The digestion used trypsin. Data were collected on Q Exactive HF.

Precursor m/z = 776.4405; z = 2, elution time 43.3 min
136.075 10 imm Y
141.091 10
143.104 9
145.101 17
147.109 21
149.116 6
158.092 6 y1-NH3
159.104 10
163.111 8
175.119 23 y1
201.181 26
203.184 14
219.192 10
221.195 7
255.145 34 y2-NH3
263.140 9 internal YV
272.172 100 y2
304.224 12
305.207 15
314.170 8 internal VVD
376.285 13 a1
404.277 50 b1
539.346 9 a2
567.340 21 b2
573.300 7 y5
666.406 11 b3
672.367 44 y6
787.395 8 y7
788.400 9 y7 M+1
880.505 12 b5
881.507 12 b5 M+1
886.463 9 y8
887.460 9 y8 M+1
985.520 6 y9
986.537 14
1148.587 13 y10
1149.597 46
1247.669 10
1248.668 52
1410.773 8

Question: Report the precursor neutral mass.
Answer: (m/z − 1.00728) × 2 = 1550.866 Da.

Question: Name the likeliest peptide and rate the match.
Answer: {"[+304.2054]-VYVVDVATEPR": "99%"}

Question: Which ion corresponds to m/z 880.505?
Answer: Peak at m/z 880.505, assigned b5: the first 5 residues (VYVVD), charge 1+.

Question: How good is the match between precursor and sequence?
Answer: Error in ppm: +3.4 (calculated m/z 776.4378).

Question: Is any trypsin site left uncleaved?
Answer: Zero.